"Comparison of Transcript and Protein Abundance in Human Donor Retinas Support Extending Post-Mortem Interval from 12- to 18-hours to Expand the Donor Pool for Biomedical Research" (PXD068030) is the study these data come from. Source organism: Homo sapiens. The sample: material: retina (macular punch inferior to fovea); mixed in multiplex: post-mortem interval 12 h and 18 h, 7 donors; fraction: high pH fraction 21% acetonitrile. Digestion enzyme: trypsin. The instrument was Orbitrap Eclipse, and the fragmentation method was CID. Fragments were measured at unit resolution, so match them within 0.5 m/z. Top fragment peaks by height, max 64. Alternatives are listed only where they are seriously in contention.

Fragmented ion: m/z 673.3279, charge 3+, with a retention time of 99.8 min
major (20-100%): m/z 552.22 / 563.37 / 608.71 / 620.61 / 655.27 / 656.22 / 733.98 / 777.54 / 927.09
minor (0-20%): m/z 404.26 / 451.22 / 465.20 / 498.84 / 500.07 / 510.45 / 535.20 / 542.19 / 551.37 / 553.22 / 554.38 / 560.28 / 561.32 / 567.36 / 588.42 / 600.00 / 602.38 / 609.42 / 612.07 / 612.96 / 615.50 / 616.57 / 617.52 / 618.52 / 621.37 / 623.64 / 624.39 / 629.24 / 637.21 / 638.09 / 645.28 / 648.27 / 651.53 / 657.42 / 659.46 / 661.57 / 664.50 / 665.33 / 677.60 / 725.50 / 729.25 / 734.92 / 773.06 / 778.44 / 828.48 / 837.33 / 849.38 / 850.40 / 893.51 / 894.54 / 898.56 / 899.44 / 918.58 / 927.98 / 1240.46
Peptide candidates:
1. (+304.21)-VSENDFEDLLSNQGF, 0.99
Modified residues: a TMTpro tag on the N-terminus
Formula: C82[13C]7H133N19[15N]2O32
Monoisotopic mass: 2016.9601 Da
Error: +0.9 ppm
Intensity explained: 46%
Bond coverage: 10 of 14
Taxon: Homo sapiens
Neutral mass: 2016.962 Da
Cleavage: one end was not made by the enzyme
Residues whose order the peaks leave open: S2-D5, N12-Q13
Fragment assignments:
m/z 404.26: b1
m/z 465.20: y4
m/z 498.84: b6^2+
m/z 535.20: y5-17
m/z 552.22: y5
m/z 553.22: y5 M+1
m/z 563.37: b7^2+
m/z 602.38: b3-18
m/z 648.27: y6-17
m/z 665.33: y6
m/z 733.98: b10^2+
m/z 777.54: b11^2+
m/z 849.38: b5
m/z 850.40: b5 M+1
m/z 893.51: y8
m/z 898.56: b13^2+
m/z 927.09: b14^2+
m/z 1240.46: b8